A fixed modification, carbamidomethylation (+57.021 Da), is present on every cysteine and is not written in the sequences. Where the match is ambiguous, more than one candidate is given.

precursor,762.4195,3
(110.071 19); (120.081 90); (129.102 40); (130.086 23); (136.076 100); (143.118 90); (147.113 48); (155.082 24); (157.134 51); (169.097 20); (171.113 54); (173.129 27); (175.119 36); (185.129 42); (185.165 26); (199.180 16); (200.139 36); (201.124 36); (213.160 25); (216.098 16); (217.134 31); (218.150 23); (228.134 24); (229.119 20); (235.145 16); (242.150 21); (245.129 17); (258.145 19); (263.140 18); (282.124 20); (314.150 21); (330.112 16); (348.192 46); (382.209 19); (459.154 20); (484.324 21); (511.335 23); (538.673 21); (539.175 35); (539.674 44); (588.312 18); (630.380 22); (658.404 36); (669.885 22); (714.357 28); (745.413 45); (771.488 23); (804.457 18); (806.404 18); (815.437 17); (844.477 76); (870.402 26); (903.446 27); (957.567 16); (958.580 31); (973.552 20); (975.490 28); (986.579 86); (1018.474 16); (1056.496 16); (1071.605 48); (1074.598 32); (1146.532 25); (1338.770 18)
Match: AIYVESIGNPGINIVDIEAVAK (90%)
Cleavages seen: 10 of 21; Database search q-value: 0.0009; From protein: Aminotransferase class I/II-fold pyridoxal phosphate-dependent enzyme (GQ588_12565, A0A857DL09); Location: 151-172; Neutral mass: 2284.237 Da
Fragment ions:
(110.071 19) unknown; (120.081 90) unknown; (129.102 40) y1-H2O+; (130.086 23) y1-NH3+; (136.076 100) imm. Y; (143.118 90) unknown; (147.113 48) y1+; (155.082 24) unknown; (157.134 51) a2+; (169.097 20) unknown; (171.113 54) unknown; (173.129 27) unknown; (175.119 36) unknown; (185.129 42) b2+; (185.165 26) unknown; (199.180 16) unknown; (200.139 36) y2-H2O+; (201.124 36) y2-NH3+; (213.160 25) unknown; (216.098 16) unknown; (217.134 31) unknown; (218.150 23) y2+; (228.134 24) unknown; (229.119 20) unknown; (235.145 16) unknown; (242.150 21) internal AVA; (245.129 17) unknown; (258.145 19) internal SIG; (263.140 18) unknown; (282.124 20) unknown; (314.150 21) unknown; (330.112 16) unknown; (348.192 46) b3+; (382.209 19) internal IGNP; (459.154 20) unknown; (484.324 21) unknown; (511.335 23) unknown; (538.673 21) unknown; (539.175 35) unknown; (539.674 44) unknown; (588.312 18) unknown; (630.380 22) y6+; (658.404 36) unknown; (669.885 22) y13++; (714.357 28) unknown; (745.413 45) y7+; (771.488 23) unknown; (804.457 18) unknown; (806.404 18) unknown; (815.437 17) b8-H2O+; (844.477 76) y8+; (870.402 26) unknown; (903.446 27) unknown; (957.567 16) y9+; (958.580 31) unknown; (973.552 20) unknown; (975.490 28) unknown; (986.579 86) unknown; (1018.474 16) unknown; (1056.496 16) unknown; (1071.605 48) y10+; (1074.598 32) unknown; (1146.532 25) unknown; (1338.770 18) y13+
Apparently also in the isolation window: RIQIFLSQPFSVAEAFTGM(ox)K [z=3] - 511.335: b4+ | 658.404: b5+ | 771.488: b6+ | 870.402: y8+ | 986.579: b8+

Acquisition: Species of origin: Dehalobacter restrictus. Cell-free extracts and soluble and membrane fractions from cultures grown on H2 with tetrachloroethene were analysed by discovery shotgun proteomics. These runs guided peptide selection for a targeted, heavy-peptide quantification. Enzyme: trypsin. The fragmentation method was HCD, and the measurements were made on Orbitrap Exploris 480.